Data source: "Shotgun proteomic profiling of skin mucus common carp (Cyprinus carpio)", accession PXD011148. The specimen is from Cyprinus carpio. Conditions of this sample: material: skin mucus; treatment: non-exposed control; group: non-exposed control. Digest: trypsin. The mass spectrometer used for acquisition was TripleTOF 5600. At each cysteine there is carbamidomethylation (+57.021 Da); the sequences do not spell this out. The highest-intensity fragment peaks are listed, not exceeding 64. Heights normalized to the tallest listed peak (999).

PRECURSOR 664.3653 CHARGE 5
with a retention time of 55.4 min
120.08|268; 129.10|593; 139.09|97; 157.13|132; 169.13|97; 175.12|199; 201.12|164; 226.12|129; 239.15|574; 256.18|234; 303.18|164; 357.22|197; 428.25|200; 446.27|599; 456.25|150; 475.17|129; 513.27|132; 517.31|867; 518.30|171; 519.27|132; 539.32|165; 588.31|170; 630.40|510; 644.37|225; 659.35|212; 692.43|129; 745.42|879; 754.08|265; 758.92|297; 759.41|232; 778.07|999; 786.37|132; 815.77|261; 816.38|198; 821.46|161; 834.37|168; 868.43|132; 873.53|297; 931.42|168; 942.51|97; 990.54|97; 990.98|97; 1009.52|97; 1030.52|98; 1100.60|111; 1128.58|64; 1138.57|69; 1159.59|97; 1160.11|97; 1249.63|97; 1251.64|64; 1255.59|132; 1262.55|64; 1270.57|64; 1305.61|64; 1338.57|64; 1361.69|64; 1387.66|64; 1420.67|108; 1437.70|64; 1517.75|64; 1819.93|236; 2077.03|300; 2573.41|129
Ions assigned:
b2-NH3^2+: 120.08
y1: 175.12
b2-NH3: 239.15
b2: 256.18
y3-H2O: 357.22
y8-H2O^2+: 428.25
y4: 446.27
y5: 517.31
b9^2+: 539.32
y6: 630.40
b17^3+: 659.35
y7: 745.42
b13^2+: 758.92
b20^3+: 778.07
b21^3+: 815.77
y8: 873.53
b16: 1819.93
b22: 2573.41
Interpretation: VRPPLEQTRPVQDSTDRLQDIKDIAATVR, 0.90
PTMs: none | Calculated mass: 3316.7852 Da | Explained intensity: 53% | Order not fixed by the main ion series: V1-R2, P3-R9, P10-D13, S14-D16, L18-D20, A26-V28